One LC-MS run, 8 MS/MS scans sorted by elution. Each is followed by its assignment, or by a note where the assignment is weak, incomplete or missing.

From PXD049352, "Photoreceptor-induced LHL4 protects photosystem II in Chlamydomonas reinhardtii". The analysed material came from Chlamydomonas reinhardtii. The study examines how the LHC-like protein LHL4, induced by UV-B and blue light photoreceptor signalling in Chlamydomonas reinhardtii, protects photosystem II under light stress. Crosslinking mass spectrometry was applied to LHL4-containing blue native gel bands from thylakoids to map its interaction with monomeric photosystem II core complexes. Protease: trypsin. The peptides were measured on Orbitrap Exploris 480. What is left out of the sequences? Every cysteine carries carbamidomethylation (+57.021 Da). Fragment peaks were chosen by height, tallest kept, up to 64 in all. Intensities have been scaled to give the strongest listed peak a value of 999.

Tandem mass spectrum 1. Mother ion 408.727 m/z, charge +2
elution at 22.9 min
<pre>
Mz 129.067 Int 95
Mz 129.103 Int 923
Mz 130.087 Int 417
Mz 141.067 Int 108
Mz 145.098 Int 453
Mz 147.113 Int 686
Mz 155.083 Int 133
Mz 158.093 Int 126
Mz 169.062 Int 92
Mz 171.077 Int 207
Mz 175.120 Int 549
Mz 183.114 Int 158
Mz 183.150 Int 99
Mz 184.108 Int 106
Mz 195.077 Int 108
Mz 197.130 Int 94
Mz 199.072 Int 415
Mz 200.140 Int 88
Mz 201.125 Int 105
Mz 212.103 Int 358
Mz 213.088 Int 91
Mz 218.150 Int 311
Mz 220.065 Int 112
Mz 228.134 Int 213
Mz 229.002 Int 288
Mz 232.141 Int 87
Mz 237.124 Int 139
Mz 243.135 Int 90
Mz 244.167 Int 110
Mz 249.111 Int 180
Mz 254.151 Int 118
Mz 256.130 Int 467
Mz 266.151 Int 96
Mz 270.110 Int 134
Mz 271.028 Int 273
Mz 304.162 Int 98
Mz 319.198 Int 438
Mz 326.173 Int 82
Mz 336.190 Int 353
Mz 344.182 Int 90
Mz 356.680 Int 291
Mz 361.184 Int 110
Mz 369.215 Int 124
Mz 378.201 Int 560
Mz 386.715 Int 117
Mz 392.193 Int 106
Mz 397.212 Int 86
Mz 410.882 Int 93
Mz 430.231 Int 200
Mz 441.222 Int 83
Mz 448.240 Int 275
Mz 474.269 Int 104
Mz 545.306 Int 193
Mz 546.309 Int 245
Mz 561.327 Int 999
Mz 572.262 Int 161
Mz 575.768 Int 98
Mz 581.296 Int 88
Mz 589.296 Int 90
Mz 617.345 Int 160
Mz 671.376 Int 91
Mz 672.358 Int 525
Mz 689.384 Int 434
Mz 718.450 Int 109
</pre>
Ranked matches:
  [Delta:H(2)C(2)]-TQLETAK (strong, 90%)
Intensity explained: 48% | From protein: ATP synthase subunit b, chloroplastic (atpF, Q8HTL5) | Neutral mass: 815.439 Da
Assignments: {"129.103": "y1-H2O", "130.087": "y1-NH3", "147.113": "y1", "200.140": "y2-H2O", "201.125": "y2-NH3", "218.150": "y2", "228.134": "a2", "256.130": "b2", "319.198": "y3", "326.173": "int LET-H2O", "336.190": "y6-H2O^2", "344.182": "int LET", "369.215": "b3", "430.231": "y4-H2O", "448.240": "y4", "561.327": "y5", "581.296": "b5-H2O", "671.376": "y6-H2O", "672.358": "y6-NH3", "689.384": "y6"}

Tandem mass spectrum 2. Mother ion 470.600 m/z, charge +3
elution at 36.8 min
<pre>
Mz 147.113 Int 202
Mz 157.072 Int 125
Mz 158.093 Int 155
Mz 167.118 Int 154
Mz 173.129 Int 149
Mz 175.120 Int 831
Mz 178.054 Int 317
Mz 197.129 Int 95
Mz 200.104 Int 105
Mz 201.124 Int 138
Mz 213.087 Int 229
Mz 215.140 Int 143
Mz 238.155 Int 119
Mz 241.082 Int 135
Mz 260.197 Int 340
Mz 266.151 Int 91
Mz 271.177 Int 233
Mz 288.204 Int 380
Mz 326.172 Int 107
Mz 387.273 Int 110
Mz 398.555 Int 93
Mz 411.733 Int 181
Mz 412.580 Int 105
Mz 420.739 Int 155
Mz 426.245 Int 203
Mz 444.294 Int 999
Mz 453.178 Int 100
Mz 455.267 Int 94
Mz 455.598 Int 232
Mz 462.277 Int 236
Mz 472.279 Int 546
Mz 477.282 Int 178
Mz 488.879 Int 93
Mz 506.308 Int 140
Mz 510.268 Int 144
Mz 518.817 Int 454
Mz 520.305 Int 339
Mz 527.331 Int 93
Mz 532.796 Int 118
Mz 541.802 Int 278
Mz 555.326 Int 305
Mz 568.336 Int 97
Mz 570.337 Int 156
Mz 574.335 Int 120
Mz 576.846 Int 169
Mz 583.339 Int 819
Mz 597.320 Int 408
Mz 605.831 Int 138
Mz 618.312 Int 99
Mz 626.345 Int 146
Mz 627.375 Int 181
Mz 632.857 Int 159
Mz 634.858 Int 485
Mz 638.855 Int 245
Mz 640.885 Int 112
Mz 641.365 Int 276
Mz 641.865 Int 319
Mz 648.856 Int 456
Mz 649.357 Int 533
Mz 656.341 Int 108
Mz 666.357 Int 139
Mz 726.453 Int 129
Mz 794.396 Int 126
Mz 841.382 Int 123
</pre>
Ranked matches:
  KAQEIREE[Dehydrated]GVLR (moderate, 75%)
  KAQEIRE[Dehydrated]EGVLR (very weak, 15%)
From protein: ATP synthase subunit b, chloroplastic (atpF, Q8HTL5) | Neutral mass: 1408.778 Da
Assignments (top candidate): {"158.093": "y1-NH3", "175.120": "y1", "271.177": "y2-NH3", "288.204": "y2", "387.273": "y3", "411.733": "y7-H2O^2", "420.739": "y7^2", "444.294": "y4", "477.282": "y8^2", "510.268": "int IREE[Dehydrated]", "532.796": "y9-H2O^2", "541.802": "y9^2", "555.326": "y5", "597.320": "y10-NH3^2", "605.831": "y10^2", "666.357": "y6-H2O"}

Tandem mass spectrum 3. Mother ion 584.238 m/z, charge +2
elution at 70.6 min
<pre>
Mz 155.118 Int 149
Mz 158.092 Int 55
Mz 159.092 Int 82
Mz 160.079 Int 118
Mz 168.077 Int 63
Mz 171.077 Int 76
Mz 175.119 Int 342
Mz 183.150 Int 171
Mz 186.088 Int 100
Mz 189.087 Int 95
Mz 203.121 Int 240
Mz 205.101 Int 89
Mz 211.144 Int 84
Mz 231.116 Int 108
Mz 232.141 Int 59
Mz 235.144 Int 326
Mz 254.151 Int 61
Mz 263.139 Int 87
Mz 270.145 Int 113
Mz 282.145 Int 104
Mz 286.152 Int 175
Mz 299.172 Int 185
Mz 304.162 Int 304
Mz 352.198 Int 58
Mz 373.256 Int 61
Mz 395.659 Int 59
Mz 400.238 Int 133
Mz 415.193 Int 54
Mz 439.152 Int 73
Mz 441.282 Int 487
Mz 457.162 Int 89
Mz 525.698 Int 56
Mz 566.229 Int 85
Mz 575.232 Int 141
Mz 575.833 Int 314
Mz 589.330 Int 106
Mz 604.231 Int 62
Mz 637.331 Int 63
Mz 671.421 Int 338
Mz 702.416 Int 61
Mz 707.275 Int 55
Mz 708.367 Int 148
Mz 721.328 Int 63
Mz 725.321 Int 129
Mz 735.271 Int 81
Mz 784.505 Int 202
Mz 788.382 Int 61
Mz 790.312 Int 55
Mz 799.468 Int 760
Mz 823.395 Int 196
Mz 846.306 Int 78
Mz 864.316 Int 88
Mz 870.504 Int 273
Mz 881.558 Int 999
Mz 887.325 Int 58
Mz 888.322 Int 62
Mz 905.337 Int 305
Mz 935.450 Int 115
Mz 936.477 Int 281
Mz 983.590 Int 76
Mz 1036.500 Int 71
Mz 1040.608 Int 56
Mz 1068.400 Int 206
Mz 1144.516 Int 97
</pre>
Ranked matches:
  VYDWFEER and an aluminium ion in place of three protons (+23.958 Da), position not fixed by the fragments (strong, 90%)
From protein: Cytochrome b6 (petB, Q00471) | Neutral mass: 1166.461 Da
Assignments: {"158.092": "y1-NH3", "159.092": "imm. W", "175.119": "y1", "235.144": "a2", "263.139": "b2", "286.152": "y2-H2O", "304.162": "y2", "395.659": "y5^2", "439.152": "y3-H2O", "457.162": "y3", "525.698": "y7-H2O^2", "575.232": "prec-H2O^2", "604.231": "y4", "790.312": "y5", "846.306": "b6-H2O", "864.316": "b6", "887.325": "y6-H2O", "888.322": "y6-H2O+i", "905.337": "y6", "1068.400": "y7"}

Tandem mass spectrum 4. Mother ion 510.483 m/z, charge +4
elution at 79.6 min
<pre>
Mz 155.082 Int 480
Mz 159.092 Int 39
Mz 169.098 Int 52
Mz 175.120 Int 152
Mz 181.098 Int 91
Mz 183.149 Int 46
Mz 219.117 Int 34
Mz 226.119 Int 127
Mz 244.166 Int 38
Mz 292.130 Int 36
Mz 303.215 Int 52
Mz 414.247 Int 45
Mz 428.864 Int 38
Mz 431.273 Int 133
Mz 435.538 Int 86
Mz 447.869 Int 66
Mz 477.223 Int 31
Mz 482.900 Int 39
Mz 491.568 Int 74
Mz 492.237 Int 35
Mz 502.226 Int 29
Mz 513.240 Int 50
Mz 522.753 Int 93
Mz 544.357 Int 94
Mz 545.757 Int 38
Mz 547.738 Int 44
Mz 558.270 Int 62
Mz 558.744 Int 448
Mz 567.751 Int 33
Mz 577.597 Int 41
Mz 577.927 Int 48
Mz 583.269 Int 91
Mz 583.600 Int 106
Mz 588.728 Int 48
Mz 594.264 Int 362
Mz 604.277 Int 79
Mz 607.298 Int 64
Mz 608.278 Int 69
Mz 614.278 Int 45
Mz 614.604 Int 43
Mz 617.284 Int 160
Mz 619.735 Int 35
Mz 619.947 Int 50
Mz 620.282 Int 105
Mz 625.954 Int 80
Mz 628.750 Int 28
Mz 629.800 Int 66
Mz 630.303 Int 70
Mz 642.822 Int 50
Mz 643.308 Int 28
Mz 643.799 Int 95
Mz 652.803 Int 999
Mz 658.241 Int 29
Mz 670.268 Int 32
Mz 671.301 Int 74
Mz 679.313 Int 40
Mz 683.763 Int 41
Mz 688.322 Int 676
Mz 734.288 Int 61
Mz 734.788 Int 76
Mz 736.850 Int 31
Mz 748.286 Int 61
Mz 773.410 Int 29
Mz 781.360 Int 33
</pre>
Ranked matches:
  YQWDQGFFQQEIQKR with a calcium ion in place of two protons (+37.947 Da) (unlocalised) (weak, 40%)
Neutral mass: 2037.903 Da
Assignments: {"159.092": "imm. W", "175.120": "y1", "292.130": "b2", "303.215": "y2", "414.247": "y3-NH3", "431.273": "y3", "544.357": "y4", "583.269": "y13^3", "583.600": "y13^3+i", "625.954": "y14^3", "781.360": "y12^2"}

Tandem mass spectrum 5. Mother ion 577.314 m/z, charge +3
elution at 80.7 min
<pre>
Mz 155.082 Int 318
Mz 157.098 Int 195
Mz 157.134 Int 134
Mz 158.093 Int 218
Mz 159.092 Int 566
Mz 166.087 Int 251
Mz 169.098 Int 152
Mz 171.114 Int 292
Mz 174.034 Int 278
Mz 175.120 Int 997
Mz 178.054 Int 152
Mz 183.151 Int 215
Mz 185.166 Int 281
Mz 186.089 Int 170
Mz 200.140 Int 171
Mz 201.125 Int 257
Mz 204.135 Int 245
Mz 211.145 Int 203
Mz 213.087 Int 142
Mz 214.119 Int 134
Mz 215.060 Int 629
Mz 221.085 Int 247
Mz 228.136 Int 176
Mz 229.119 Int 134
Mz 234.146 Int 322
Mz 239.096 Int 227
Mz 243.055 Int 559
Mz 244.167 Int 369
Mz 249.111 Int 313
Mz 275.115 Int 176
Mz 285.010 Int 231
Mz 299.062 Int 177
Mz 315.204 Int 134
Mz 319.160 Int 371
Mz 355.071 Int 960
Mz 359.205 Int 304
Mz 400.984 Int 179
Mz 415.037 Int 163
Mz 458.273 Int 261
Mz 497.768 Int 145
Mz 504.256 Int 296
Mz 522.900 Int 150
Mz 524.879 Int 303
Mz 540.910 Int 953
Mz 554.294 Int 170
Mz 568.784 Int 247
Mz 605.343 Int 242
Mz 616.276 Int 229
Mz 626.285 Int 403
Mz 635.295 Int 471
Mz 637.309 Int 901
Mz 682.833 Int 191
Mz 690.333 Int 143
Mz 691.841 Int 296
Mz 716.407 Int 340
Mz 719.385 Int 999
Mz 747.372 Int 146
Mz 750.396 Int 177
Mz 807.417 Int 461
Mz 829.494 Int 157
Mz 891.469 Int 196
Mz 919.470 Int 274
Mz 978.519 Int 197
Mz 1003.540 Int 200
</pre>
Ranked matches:
  VGGVATEINAVNFVSPR (very strong, 99%)
Elemental formula: C76H124N22O24 | Intensity explained: 22% | From protein: Photosystem II CP43 reaction center protein (psbC, P10898) | Neutral mass: 1728.920 Da
Assignments: {"157.098": "b2", "158.093": "y1-NH3", "175.120": "y1", "214.119": "b3", "228.136": "int GVA", "359.205": "y3", "458.273": "y4", "605.343": "y5", "719.385": "y6", "750.396": "y14-NH3^2", "807.417": "y16-NH3^2", "1003.540": "y9"}

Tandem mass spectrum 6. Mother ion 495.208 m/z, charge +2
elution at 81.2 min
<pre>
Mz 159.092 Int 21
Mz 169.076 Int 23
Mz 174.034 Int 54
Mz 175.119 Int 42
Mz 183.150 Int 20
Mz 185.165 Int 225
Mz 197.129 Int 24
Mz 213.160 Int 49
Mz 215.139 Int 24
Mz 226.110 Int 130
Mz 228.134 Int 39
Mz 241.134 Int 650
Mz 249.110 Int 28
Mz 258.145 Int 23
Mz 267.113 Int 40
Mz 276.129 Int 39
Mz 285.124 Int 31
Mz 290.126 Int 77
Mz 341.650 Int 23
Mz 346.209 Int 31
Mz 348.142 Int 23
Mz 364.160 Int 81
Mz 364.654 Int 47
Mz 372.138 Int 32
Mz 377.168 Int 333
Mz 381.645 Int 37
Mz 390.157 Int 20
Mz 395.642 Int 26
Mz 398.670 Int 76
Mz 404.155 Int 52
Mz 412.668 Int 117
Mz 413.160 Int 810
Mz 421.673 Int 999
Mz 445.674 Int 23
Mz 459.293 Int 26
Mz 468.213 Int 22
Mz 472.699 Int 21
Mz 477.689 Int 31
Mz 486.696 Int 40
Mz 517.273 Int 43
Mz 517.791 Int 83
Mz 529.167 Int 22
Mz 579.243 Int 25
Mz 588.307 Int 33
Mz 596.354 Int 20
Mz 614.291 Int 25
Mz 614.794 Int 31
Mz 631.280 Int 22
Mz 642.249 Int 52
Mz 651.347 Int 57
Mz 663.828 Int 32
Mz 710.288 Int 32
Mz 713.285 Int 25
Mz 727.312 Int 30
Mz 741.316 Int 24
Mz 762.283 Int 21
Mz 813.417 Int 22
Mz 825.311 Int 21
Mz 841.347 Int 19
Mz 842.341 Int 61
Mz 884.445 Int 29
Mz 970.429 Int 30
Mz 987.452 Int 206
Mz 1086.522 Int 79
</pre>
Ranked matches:
  VQLAEMNF plus a calcium ion in place of two protons (+37.947 Da), site not determined (weak, 40%)
Neutral mass: 988.401 Da
Assignments: {"228.134": "b2", "486.696": "prec-NH3^2", "579.243": "b5", "710.288": "b6", "762.283": "y6"}

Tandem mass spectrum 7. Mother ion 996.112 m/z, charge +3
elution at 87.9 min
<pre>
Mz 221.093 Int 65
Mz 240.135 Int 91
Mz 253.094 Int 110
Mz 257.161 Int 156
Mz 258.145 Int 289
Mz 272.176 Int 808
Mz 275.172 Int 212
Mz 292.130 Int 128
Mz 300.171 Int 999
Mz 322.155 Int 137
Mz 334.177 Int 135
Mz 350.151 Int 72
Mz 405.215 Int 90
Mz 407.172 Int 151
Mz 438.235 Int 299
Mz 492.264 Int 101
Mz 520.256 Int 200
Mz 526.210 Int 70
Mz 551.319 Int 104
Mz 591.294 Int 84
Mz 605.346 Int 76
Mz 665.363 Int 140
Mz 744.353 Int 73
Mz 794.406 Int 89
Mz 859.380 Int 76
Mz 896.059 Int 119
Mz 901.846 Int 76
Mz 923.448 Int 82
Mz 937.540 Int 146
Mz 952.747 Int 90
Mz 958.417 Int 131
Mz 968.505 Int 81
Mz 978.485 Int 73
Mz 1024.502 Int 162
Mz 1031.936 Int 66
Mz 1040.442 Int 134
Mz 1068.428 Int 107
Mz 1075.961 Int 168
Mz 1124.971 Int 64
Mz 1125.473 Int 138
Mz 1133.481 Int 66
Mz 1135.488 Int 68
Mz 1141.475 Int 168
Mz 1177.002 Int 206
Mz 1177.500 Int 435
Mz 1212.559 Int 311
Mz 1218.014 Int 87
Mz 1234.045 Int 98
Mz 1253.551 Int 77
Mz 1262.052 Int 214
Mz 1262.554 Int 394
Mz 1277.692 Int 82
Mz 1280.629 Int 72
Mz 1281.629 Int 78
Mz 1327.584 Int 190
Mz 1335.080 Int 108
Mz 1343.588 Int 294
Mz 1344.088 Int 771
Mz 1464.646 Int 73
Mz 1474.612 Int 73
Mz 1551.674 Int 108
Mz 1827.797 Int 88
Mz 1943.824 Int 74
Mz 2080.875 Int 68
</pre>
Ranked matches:
  IWYGLAMAHDFESHDGMTEENLYQK selected as M+1 (very strong, 99%)
Elemental formula: C133H189N33O42S2 | Intensity explained: 81% | From protein: Photosystem I P700 chlorophyll a apoprotein A2 (psaB, P09144) | Neutral mass: 2985.314 Da (M+1 peak)
Assignments: {"221.093": "int YG", "253.094": "int HD", "257.161": "y2-H2O", "258.145": "y2-NH3", "272.176": "a2", "275.172": "y2", "292.130": "int YQ", "300.171": "b2", "322.155": "int WY-CO", "334.177": "int YGL", "350.151": "int WY", "405.215": "int LYQ", "407.172": "int WYG", "438.235": "y3", "492.264": "a4", "520.256": "b4", "551.319": "y4", "665.363": "y5", "794.406": "y6", "896.059": "y23^3", "923.448": "y7", "1024.502": "y8", "1031.936": "b18^2", "1040.442": "y17^2", "1075.961": "y18^2", "1141.475": "y19^2", "1177.002": "y20^2", "1177.500": "y20^2+i", "1212.559": "y10", "1218.014": "b21^2", "1262.052": "y22^2", "1262.554": "y22^2+i", "1327.584": "y11", "1335.080": "y23-NH3^2", "1343.588": "y23^2", "1344.088": "y23^2+i", "1464.646": "y12", "1551.674": "y13", "1827.797": "y15", "1943.824": "b17-H2O"}

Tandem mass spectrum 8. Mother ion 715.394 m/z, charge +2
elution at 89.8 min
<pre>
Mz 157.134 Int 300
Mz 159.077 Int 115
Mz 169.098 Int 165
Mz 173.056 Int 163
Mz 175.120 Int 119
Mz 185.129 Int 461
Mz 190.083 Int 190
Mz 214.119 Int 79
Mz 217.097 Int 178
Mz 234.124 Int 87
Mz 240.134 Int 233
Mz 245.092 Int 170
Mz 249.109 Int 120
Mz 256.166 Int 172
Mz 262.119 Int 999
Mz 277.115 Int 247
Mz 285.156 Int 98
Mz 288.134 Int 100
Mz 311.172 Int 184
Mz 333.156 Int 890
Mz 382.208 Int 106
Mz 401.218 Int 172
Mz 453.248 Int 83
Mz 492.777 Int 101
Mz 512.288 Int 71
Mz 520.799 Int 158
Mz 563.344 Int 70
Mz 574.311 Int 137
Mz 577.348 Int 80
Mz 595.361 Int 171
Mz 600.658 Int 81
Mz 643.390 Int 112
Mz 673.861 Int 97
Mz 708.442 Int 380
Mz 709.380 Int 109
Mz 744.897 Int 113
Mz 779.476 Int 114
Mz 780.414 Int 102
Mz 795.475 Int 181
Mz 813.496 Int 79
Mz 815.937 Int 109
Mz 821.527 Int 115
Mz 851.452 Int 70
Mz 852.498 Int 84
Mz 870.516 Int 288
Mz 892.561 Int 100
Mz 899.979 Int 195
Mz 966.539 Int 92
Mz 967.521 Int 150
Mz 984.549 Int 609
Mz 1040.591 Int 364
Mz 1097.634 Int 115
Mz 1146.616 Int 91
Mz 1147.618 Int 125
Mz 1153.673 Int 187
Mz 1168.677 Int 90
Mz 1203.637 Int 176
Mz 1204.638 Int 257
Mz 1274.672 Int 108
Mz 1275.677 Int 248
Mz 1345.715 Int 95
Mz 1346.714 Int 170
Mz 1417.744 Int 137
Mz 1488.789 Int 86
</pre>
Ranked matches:
  FNALE[Dehydrated]QVKKLSGN (moderate, 80%)
Neutral mass: 1428.773 Da
Assignments: {"157.134": "int AL-CO", "173.056": "y2-NH3", "185.129": "int AL", "190.083": "y2", "234.124": "a2", "245.092": "b2-NH3", "262.119": "b2", "277.115": "y3", "333.156": "b3", "492.777": "y9^2", "512.288": "b9-NH3^2", "520.799": "b9^2", "966.539": "y9-H2O", "967.521": "y9-NH3", "984.549": "y9", "1040.591": "b9", "1097.634": "y10", "1153.673": "b10", "1168.677": "y11"}